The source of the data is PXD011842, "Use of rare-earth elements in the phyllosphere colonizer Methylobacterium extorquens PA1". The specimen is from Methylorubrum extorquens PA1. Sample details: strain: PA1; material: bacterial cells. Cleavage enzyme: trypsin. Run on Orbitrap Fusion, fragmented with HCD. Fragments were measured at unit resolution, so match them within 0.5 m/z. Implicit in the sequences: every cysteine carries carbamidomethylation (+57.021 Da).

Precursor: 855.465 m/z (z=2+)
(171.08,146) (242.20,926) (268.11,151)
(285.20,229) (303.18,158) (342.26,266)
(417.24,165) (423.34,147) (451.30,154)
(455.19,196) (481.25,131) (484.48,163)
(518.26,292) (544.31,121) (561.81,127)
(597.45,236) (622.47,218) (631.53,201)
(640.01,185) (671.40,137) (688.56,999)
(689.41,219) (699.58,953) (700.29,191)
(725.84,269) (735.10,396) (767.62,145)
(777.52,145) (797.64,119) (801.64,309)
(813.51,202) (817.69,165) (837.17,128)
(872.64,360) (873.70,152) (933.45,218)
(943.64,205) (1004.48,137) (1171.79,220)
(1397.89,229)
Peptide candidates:
  AGLAPEDLAAIGITNQR (prob. 99%)
Mods: none
Molecular formula: C73H124N22O25
Calculated monoisotopic mass: 1708.9108 Da
Share of listed intensity explained: 62%
Bond coverage: 11 of 16
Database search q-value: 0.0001
Taxon: Methylorubrum extorquens
Assignments:
(171.08,146)(unknown) (242.20,926)(b3) (268.11,151)(unknown)
(285.20,229)(y2-H2O or a4) (303.18,158)(y2) (342.26,266)(unknown)
(417.24,165)(y3) (423.34,147)(unknown) (451.30,154)(unknown)
(455.19,196)(unknown) (481.25,131)(unknown) (484.48,163)(unknown)
(518.26,292)(y4) (544.31,121)(unknown) (561.81,127)(unknown)
(597.45,236)(unknown) (622.47,218)(unknown) (631.53,201)(y5)
(640.01,185)(unknown) (671.40,137)(y6-NH3) (688.56,999)(y6)
(689.41,219)(y6 isotope) (699.58,953)(y13(2+)) (700.29,191)(unknown)
(725.84,269)(unknown) (735.10,396)(y14(2+)) (767.62,145)(b8)
(777.52,145)(unknown) (797.64,119)(unknown) (801.64,309)(y7)
(813.51,202)(unknown) (817.69,165)(unknown) (837.17,128)(unknown)
(872.64,360)(y8) (873.70,152)(y8 isotope) (933.45,218)(unknown)
(943.64,205)(y9) (1004.48,137)(unknown) (1171.79,220)(y11)
(1397.89,229)(y13)